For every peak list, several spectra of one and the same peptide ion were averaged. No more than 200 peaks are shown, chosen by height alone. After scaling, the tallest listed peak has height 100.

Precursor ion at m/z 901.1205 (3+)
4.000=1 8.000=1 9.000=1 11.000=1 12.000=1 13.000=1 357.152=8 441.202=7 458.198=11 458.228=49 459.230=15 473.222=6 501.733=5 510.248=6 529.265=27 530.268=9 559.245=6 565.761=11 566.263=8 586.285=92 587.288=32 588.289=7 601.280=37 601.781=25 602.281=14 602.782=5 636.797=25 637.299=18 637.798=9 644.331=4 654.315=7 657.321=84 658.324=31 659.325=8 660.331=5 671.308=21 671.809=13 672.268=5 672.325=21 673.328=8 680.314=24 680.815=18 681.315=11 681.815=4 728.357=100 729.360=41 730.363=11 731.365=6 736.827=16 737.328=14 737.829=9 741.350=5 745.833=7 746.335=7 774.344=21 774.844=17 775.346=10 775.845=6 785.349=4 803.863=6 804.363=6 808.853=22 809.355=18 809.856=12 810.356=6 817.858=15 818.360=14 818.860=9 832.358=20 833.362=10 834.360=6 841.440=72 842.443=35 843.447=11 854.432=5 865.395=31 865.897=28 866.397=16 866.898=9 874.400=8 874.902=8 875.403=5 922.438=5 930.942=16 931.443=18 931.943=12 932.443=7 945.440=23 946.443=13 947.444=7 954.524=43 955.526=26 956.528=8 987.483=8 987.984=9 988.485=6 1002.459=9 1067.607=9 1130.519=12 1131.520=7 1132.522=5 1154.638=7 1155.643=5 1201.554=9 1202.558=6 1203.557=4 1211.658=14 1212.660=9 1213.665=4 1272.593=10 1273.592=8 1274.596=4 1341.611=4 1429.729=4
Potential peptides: {"C(cam)PVTTLC(cam)IGQAASMGSLLLAAGAPGER": "98%"}
PTMs: carbamidomethylation on C1 and carbamidomethylation on C7
Molecular formula: C113H193N33O37S3
Explained intensity: 60%
Bond coverage: 20 of 26
Order not shown by the fragments: C1-V3, S13-M14, P24-R27
Peaks accounted for:
m/z 458.228: y4
m/z 529.265: y5
m/z 586.285: y6
m/z 657.321: y7
m/z 728.357: y8
m/z 841.440: y9
m/z 954.524: y10
m/z 1067.607: y11
m/z 1154.638: y12
m/z 1211.658: y13
m/z 1429.729: y15
m/z 357.152: b3
m/z 458.198: b4
m/z 559.245: b5
m/z 672.325: b6
m/z 832.358: b7
m/z 945.440: b8
m/z 1002.459: b9
m/z 1130.519: b10
m/z 1201.554: b11
m/z 1272.593: b12
m/z 441.202: y4-NH3
m/z 654.315: b6-H2O
m/z 1341.611: b13-H2O
m/z 644.331: a6
m/z 804.363: a7
m/z 459.230: y4 13C
m/z 530.268: y5 13C
m/z 587.288: y6 13C
m/z 588.289: y6 13C2
m/z 658.324: y7 13C
m/z 659.325: y7 13C2
m/z 660.331: y7 13C3
m/z 673.328: b6 13C
m/z 729.360: y8 13C
m/z 730.363: y8 13C2
m/z 731.365: y8 13C3
m/z 833.362: b7 13C
m/z 834.360: b7 13C2
m/z 842.443: y9 13C
m/z 843.447: y9 13C2
m/z 946.443: b8 13C
m/z 947.444: b8 13C2
m/z 955.526: y10 13C
m/z 956.528: y10 13C2
m/z 1131.520: b10 13C
m/z 1132.522: b10 13C2
m/z 1155.643: y12 13C
m/z 1202.558: b11 13C
m/z 1203.557: b11 13C2
m/z 1212.660: y13 13C
m/z 1213.665: y13 13C2
m/z 1273.592: b12 13C
m/z 1274.596: b12 13C2

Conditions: The sample was prepared from Zea mays. Fragmentation was done with CID.